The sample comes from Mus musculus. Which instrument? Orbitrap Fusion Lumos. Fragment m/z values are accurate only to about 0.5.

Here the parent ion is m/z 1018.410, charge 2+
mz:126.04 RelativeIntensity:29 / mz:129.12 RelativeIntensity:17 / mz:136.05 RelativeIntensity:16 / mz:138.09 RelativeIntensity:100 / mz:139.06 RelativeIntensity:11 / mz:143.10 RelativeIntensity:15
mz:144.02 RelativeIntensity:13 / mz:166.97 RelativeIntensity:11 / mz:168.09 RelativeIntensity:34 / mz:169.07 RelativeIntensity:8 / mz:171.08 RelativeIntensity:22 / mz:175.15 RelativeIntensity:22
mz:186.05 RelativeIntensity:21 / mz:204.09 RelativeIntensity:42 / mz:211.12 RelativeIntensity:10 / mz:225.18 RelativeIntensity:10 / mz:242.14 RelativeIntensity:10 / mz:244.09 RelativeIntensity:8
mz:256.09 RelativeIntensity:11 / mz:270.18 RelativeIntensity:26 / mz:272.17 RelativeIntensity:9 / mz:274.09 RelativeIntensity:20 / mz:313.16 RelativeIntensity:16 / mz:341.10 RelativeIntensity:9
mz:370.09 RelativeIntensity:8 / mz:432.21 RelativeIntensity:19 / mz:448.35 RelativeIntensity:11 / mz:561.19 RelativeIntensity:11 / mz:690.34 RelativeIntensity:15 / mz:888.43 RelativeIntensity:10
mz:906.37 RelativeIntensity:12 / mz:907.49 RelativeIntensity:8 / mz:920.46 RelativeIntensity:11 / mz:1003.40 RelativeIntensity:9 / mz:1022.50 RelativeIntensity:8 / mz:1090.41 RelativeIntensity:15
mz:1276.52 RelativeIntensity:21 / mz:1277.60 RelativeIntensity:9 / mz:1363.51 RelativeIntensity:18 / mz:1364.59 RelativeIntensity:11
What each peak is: 175.15 y1; 432.21 y3; 561.19 y4; 690.34 y5; 906.37 y7; 171.08 b2; 270.18 b3; 341.10 b4; 888.43 y7-H2O; 1003.40 y8-H2O; 1090.41 y9-H3PO4; 1276.52 y11-H3PO4; 1363.51 y12-H3PO4; 143.10 a2; 242.14 a3; 313.16 a4; 136.05 imm. Y; 907.49 y7 isotope; 1277.60 y11-H3PO4 isotope; 1364.59 y12-H3PO4 isotope
Ranked matches:
1) GLVAAYSGES(ph)DSEEEQER [0.60]
2) GLVAAYSGESDS(ph)EEEQER [0.35]
Too few site-determining ions to place the modification firmly.
Protein match: RNA-binding protein 10 (Rbm10, Q99KG3) | Residues: 727-744 | Species: Mus musculus | Precursor neutral mass: 2034.805 Da